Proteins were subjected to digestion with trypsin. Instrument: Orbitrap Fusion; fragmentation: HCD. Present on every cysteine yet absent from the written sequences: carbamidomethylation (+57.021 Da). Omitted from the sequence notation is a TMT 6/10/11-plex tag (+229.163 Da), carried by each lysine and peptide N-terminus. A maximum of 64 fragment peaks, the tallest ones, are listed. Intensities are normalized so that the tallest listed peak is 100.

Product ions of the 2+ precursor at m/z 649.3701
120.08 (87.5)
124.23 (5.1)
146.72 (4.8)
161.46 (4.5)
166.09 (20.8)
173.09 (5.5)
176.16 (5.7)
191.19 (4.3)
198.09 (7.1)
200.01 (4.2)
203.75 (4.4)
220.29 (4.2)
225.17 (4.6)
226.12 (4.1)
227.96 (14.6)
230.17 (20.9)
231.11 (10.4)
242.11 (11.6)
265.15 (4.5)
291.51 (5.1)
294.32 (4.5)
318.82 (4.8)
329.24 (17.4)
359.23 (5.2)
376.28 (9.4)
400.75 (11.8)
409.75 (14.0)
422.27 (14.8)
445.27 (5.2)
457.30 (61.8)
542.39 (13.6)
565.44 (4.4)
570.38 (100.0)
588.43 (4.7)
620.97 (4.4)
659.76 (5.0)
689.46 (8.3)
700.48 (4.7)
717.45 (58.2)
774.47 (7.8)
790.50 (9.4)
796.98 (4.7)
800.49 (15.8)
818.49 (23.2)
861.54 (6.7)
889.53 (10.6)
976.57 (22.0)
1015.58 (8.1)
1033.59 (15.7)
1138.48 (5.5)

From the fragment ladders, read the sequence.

The precursor has m/z 649.3701 and charge 2+, which gives a neutral mass of 1296.726 Da.

b series (read from the N-terminus; start 1.007, a proton):
b1 329.24: +328.23 = V with the terminal +229.16
b2 457.30: +128.06 = Q
b3 570.38: +113.08 = L/I
b4 717.45: +147.07 = F
b5 818.49: +101.04 = T
b6 889.53: +71.04 = A
b7 976.57: +87.04 = S
b8 1033.59: +57.02 = G
Step from the last b ion to MH+ less water: 246.13 = maybe F + V; order not shown

Together the steps give VQLFTASG<246.13>, with each open stretch written as its mass. I and L are not distinguished.

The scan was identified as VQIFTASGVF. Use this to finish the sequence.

- VF: calculated 246.137, observed 246.13
Calculated mass 1296.728 Da; observed 1296.726 Da.

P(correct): 99%
Matched peaks:
| m/z | ion |
|---|---|
| 120.08 | immonium F |
| 166.09 | y1 |
| 173.09 | int(TA) |
| 230.17 | whole tag |
| 265.15 | y2 |
| 329.24 | b1 |
| 457.30 | b2 |
| 542.39 | a3 |
| 570.38 | b3 |
| 689.46 | a4 |
| 717.45 | b4 |
| 790.50 | a5 |
| 800.49 | b5-H2O |
| 818.49 | b5 |
| 861.54 | a6 |
| 889.53 | b6 |
| 976.57 | b7 |
| 1015.58 | b8-H2O |
| 1033.59 | b8 |